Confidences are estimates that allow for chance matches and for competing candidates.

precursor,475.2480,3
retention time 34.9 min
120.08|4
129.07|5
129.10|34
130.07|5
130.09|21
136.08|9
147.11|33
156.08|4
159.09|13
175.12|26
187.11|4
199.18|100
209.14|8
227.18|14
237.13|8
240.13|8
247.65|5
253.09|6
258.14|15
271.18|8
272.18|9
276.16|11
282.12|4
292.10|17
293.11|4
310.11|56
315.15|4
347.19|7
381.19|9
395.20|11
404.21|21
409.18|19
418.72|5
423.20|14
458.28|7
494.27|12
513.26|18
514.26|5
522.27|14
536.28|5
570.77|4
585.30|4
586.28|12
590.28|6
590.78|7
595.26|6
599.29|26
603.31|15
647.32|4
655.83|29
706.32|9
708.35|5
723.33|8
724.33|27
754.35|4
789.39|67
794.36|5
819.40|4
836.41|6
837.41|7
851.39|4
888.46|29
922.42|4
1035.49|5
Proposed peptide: LLGDHVWQAGAEK (near certain)
Calculated monoisotopic mass: 1422.7256 Da; Mass error: -2.4 ppm; Share of listed intensity explained: 71%; Backbone bonds with an ion: 11 of 12; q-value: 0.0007; Observed mass: 1422.722 Da; Residues the ladder does not order: Q8-A9
Fragment ions:
int. AG	129.07
y1-H2O	129.10
y2-NH3 2+	130.07
y1-NH3	130.09
y1	147.11
immonium W	159.09
a2	199.18
int. HV-CO	209.14
b2	227.18
int. HV	237.13
int. DH	253.09
y2-H2O	258.14
y2	276.16
int. GDH	310.11
int. WQ	315.15
y3	347.19
y4	404.21
int. GDHV	409.18
int. LGDH	423.20
y9 2+	513.26
b5	536.28
y10 2+	570.77
y6-H2O	585.30
y6-NH3	586.28
y11-H2O 2+	590.28
y11-H2O 2+ 13C	590.78
y11 2+	599.29
y6	603.31
y12-NH3 2+	647.32
y12 2+	655.83
y7	789.39
y8	888.46

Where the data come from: The sample: organism: Metallosphaera javensis and Candidatus Micrarchaeota ARM-1; material: whole cells; treatment: co-culture with symbiont ARM-1. Proteins were subjected to digestion with trypsin. Acquisition details: instrument Orbitrap Exploris 480, fragmentation HCD.